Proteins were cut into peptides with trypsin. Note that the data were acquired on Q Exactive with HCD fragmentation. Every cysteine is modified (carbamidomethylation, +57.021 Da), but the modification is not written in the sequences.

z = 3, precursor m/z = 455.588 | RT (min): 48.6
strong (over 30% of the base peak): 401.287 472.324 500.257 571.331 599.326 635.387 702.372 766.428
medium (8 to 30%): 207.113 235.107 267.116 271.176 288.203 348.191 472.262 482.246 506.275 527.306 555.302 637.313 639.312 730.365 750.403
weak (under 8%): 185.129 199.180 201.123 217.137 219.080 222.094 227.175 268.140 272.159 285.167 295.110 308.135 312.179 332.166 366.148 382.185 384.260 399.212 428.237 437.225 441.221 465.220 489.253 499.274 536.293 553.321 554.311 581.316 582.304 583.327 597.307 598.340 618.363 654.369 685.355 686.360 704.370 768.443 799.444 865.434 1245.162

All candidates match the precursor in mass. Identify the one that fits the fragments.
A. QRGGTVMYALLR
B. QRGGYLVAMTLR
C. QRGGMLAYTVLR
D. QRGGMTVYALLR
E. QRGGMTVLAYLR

QRGGTVMYALLR (A). How many b and y ions does each candidate match? 10 for A, 3 for B, 3 for C, 7 for D and 5 for E.

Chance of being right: 99%
Interpreted peaks:
internal AL	185.13
internal LL-CO	199.18
internal TV	201.12
internal YA-CO	207.11
internal LL	227.18
internal YA	235.11
internal MY-CO	267.12
b2-NH3	268.14
y2-NH3	271.18
b2	285.17
y2	288.20
internal MY	295.11
internal TVM	332.17
internal YAL	348.19
internal MYA	366.15
b4-NH3	382.19
y3-NH3	384.26
b4	399.21
y3	401.29
internal VMYA	465.22
a5	472.26
y4	472.32
b5-H2O	482.25
b5	500.26
a6	571.33
b6-H2O	581.32
b6-NH3	582.30
b6	599.33
y5-NH3	618.36
y5	635.39
a7	702.37
b7	730.37
y6	766.43
Probable second peptide in the scan: SALMSMIR [z=2] - b3 272.16, y4 506.28, y5 637.31, y6 750.40